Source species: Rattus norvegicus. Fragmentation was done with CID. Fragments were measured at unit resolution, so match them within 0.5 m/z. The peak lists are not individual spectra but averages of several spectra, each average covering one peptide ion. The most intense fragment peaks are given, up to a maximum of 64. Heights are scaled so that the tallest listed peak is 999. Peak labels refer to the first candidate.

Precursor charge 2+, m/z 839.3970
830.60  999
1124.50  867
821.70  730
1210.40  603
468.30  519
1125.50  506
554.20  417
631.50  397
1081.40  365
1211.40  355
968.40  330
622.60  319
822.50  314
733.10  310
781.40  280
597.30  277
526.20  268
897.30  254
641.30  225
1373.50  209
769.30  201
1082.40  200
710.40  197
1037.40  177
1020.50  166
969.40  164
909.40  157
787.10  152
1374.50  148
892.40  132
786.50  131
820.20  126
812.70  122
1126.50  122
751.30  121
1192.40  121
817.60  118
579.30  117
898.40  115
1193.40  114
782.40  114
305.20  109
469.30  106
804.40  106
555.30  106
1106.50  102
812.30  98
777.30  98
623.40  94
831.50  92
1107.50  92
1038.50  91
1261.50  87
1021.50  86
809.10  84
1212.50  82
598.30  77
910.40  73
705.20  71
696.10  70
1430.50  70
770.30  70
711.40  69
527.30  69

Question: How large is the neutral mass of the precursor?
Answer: Multiplying (m/z − 1.00728) by 2 gives a neutral mass of 1676.779 Da.

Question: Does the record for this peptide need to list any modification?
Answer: Yes. To report: cyclisation to pyroglutamate on Q1.

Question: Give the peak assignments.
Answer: 305.20 [y3] | 468.30 [y4] | 469.30 [y4+i] | 526.20 [a5] | 554.20 [b5] | 555.30 [b5+i] | 579.30 [y5-H2O] | 597.30 [y5] | 598.30 [y5+i] | 631.50 [y11^2] | 641.30 [b6] | 696.10 [y12-H2O^2] | 705.20 [y12^2] | 710.40 [y6] | 711.40 [y6+i] | 751.30 [b7-H2O] | 769.30 [b7] | 770.30 [b7+i] | 781.40 [y7] | 782.40 [y7+i] | 830.60 [precursor-H2O^2] | 892.40 [y8-NH3] | 897.30 [b8] | 898.40 [b8+i] | 909.40 [y8] | 910.40 [y8+i] | 968.40 [b9] | 969.40 [b9+i] | 1020.50 [y9-NH3] | 1021.50 [y9-NH3+i] | 1037.40 [y9] | 1038.50 [y9+i] | 1081.40 [b10] | 1082.40 [b10+i] | 1106.50 [y10-H2O] | 1124.50 [y10] | 1125.50 [y10+i] | 1192.40 [b11-H2O] | 1193.40 [b11-H2O+i] | 1210.40 [b11] | 1211.40 [b11+i] | 1261.50 [y11] | 1373.50 [b12] | 1374.50 [b12+i] | 1430.50 [b13]

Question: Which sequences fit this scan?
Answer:
#1 Q[Gln->pyro-Glu]GTFHSQQALEYGTK (high, 99%)

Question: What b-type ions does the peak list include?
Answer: b5, b6, b7, b8, b9, b10, b11, b12 and b13.

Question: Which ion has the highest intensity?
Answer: m/z 830.60 represents precursor-H2O^2, namely the whole peptide after loss of water.

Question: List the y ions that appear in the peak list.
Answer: y3, y4, y5, y6, y7, y8, y9, y10, y11 and y12.